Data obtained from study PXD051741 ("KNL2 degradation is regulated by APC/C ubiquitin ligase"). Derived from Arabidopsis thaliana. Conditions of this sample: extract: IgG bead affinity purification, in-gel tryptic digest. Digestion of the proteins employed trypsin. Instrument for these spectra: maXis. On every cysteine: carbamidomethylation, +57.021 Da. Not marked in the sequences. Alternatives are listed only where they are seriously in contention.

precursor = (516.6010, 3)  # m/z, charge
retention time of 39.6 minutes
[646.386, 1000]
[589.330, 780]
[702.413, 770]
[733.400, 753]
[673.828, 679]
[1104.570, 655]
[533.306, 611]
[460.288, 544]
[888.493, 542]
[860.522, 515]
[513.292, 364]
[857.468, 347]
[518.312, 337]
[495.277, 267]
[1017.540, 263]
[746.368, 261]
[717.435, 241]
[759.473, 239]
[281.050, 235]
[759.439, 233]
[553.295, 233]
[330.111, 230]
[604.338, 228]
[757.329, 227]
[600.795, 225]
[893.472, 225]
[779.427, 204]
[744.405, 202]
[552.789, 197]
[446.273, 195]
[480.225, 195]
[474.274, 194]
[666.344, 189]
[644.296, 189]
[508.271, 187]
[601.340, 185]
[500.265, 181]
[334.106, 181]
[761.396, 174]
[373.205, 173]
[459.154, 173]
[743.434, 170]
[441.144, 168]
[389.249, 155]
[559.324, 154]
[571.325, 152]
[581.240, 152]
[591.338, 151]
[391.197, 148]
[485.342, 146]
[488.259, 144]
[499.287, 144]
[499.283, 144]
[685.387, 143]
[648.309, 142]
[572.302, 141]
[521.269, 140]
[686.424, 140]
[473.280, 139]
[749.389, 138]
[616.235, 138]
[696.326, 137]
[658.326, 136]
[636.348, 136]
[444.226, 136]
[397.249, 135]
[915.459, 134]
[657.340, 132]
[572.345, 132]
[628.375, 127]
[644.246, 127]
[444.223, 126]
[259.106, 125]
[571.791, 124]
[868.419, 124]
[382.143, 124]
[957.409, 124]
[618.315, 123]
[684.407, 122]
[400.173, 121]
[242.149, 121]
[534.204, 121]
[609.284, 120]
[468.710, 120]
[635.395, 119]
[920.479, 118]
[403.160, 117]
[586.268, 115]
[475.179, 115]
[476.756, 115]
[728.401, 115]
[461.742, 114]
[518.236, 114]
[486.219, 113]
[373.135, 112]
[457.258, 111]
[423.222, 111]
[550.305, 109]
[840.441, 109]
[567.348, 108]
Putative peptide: ALQMSEWLEANKK [secure, 99%]
Mods: none
Formula: C68H110N18O21S
Precursor mass error: -0.1 ppm
Precursor neutral mass: 1546.781 Da
Residues the ladder does not order: A1-Q3, N11-K13
What each peak is:
* 389.249 = y3+
* 460.288 = y4+
* 589.330 = y5+
* 702.413 = y6+
* 888.493 = y7+
* 1017.540 = y8+
* 1104.570 = y9+
* 552.789 = y9++
* 618.315 = y10++
* 444.226 = b4+
* 571.325 = y5-H2O+
* 572.302 = y5-NH3+
* 684.407 = y6-H2O+
* 685.387 = y6-NH3+
* 500.265 = y8-H2O++
* 673.828 = y11-NH3++
* 403.160 = int(SEW)
* 534.204 = int(MSEW)
* 553.295 = y9++ isotope
Further peaks fit a co-eluting peptide: ATTILSLASR (2+), giving y4+ 446.273, y5+ 533.306, y6+ 646.386, y7+ 759.473, y8+ 860.522